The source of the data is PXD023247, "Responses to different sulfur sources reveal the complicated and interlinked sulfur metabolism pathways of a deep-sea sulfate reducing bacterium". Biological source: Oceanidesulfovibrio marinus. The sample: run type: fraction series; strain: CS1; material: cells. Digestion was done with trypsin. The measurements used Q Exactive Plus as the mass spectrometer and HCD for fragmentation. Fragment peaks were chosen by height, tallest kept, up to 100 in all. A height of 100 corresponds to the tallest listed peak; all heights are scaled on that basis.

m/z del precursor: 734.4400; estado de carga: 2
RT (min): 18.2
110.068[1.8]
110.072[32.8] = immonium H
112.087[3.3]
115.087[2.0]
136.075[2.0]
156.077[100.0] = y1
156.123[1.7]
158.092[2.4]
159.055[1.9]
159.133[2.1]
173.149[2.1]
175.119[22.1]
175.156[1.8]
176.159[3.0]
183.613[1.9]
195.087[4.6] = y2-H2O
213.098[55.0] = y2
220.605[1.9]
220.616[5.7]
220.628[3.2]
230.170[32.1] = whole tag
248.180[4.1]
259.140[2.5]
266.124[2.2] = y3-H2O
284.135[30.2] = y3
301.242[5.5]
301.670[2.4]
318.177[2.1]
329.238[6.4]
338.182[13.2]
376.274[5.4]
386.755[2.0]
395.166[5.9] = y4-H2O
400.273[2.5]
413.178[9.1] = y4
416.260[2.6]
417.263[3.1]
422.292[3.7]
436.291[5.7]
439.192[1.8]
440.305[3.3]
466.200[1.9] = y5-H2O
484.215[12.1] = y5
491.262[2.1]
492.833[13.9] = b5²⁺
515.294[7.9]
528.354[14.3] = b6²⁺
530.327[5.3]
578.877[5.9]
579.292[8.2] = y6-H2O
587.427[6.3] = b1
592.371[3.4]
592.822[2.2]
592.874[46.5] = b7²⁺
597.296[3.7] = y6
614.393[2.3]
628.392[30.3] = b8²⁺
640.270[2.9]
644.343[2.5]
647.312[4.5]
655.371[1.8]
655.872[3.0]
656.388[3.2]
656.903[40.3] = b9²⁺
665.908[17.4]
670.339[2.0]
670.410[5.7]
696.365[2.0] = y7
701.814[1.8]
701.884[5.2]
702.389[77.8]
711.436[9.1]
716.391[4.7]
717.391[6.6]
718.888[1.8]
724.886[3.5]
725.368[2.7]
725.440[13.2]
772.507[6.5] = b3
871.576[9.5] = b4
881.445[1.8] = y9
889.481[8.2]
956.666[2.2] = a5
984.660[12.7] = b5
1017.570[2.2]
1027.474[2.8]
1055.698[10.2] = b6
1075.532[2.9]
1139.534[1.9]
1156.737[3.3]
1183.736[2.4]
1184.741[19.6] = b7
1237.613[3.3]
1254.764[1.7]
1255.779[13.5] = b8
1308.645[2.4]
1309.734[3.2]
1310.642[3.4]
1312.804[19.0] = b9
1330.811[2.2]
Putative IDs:
1. (tmt)-K(tmt)GQVLAEAGH	very high, 99%
Modifications: a TMT 6/10/11-plex tag on the N-terminus and a TMT 6/10/11-plex tag on K1
Error: +3.0 ppm
Intensity explained: 60%
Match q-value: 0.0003
From protein: DNA-directed RNA polymerase subunit beta (rpoB, A0ABX6NLD5)
Protein positions: 993-1002
Measured neutral mass: 1466.865 Da
Residues the ladder does not order: G2-Q3